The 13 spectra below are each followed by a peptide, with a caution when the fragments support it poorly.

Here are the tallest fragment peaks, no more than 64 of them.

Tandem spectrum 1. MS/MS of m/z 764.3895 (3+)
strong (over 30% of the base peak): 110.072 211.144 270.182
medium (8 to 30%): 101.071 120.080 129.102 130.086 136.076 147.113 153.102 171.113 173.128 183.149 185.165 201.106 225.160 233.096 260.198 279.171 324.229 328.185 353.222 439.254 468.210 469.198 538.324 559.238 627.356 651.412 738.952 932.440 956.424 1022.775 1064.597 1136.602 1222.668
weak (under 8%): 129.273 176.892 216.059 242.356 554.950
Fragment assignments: 101.071 imm Q, 110.072 imm H, 129.102 y1-H2O, 130.086 y1-NH3, 136.076 imm Y, 147.113 y1, 183.149 a2, 211.144 b2, 260.198 y2, 559.238 int PMC[+71.0371]GV, 932.440 b8, 1064.597 y9, 1222.668 y11
Sequence: IPMC[+71.0371]GVPYHSASAYIEQLIK (0.90)

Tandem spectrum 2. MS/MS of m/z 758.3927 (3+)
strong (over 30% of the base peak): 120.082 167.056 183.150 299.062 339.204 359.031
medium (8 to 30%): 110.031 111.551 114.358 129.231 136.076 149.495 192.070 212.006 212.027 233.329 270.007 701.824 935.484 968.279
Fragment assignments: no assignments
Sequence: none found

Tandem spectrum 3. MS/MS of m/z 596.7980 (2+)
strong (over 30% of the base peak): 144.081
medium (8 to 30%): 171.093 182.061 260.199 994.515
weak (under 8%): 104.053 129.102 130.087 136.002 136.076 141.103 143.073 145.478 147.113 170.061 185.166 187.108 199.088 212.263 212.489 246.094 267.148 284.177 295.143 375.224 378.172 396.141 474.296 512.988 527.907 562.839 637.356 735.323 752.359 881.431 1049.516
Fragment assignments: no assignments
Sequence: none found

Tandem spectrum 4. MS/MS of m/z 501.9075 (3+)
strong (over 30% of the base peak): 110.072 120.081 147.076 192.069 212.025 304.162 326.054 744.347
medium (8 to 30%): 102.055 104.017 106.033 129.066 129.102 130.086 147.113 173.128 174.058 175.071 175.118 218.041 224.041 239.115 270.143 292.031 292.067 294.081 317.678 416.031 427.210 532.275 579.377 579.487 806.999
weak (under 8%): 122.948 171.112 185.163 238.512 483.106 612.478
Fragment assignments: 102.055 imm E, 110.072 imm H, 120.081 imm F, 147.076 a2, 175.071 b2, 175.118 y1, 239.115 int TH, 270.143 b3-H2O, 304.162 y2, 532.275 y4, 744.347 y6
Sequence: SSLFSTHPDLDER (0.90)

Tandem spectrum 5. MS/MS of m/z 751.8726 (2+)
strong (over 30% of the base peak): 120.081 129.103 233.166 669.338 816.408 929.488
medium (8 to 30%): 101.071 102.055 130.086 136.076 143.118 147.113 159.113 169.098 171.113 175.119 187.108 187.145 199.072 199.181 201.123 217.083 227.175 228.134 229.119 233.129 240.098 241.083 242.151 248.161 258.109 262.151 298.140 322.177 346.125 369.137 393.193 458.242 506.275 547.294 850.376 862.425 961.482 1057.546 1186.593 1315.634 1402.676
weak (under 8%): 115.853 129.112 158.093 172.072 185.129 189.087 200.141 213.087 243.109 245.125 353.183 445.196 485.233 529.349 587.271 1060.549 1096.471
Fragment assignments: no assignments
Sequence: none found

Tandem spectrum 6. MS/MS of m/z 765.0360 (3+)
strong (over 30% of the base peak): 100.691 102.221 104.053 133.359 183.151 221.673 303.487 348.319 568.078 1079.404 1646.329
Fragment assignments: no assignments
Sequence: not identified

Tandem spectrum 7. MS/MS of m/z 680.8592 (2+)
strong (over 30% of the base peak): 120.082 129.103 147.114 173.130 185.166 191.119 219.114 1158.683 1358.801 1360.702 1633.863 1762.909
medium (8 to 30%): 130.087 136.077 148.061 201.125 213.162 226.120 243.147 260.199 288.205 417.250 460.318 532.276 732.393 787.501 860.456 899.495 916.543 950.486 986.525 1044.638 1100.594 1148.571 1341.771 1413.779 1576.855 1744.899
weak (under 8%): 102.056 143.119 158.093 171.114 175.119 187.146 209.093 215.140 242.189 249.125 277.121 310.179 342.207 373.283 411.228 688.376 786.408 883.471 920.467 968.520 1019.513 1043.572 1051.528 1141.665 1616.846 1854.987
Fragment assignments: 102.056 imm E, 148.061 y1, 185.166 a2, 213.162 b2, 342.207 b3, 920.467 y8, 1019.513 y9, 1043.572 b9, 1100.594 b10, 1148.571 y10
Sequence: IVEVVRSEMGLE (0.80); something unlisted (0.20)

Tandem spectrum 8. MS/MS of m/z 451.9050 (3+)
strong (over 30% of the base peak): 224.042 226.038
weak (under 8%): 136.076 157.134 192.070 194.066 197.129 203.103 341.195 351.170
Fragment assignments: no assignments
Sequence: no confident match

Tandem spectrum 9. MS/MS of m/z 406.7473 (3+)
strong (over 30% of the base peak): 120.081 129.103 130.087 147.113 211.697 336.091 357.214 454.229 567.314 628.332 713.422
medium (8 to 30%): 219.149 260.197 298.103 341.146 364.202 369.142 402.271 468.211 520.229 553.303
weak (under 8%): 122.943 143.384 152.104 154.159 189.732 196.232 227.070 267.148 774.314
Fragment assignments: no assignments
Sequence: unassigned

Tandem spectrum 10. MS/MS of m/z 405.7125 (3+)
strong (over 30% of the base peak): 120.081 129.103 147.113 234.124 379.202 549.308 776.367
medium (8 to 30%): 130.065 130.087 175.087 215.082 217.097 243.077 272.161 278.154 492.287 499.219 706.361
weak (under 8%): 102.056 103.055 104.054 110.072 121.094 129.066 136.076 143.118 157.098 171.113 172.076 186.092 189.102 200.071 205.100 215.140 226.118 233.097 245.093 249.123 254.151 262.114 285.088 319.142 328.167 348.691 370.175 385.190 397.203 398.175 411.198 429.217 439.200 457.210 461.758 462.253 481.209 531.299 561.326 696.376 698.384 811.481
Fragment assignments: no assignments
Sequence: not identified

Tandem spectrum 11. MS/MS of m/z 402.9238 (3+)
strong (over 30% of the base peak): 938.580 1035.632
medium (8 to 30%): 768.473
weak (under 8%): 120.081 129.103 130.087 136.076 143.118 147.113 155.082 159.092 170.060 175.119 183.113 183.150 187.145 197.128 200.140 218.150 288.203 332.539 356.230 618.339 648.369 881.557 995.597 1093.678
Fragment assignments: no assignments
Sequence: unassigned

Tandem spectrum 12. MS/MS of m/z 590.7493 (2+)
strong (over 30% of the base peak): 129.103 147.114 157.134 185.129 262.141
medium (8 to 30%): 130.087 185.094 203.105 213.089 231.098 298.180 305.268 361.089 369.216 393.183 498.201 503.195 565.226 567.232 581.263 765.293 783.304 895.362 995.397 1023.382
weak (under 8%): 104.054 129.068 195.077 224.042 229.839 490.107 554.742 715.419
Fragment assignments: no assignments
Sequence: unassigned

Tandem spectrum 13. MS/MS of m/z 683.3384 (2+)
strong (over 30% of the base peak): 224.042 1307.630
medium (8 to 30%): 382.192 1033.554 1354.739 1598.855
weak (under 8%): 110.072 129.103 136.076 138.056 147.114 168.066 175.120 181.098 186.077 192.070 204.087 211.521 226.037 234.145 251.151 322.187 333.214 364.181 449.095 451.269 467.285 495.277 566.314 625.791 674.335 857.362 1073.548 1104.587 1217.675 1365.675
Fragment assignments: no assignments
Sequence: unknown

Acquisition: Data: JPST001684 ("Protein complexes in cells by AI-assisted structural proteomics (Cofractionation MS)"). The sample originates from Bacillus subtilis subsp. subtilis str. 168. Protease for the digest: trypsin. MS instrument: Q Exactive.